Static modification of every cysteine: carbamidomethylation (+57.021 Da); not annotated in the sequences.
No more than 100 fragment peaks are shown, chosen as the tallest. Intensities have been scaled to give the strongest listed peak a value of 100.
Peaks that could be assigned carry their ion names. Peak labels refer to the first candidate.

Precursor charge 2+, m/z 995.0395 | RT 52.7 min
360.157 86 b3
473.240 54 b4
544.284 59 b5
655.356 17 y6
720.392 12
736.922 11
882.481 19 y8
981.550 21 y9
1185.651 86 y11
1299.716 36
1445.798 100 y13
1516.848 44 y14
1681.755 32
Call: [Formyl]-LAM[Oxidation]LAFLGFVVQHNVTGK
Conf.: 40%
Other candidates: something unlisted 60%
Observed mass: 1988.064 Da

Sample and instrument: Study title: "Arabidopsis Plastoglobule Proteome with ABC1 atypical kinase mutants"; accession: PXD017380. The material is from Arabidopsis thaliana. Sample conditions: strain: Col-0; time: 2.5 weeks growth; medium: soil, 16 hour photoperiod. Protease used: trypsin. The mass spectrometer used for acquisition was Q Exactive.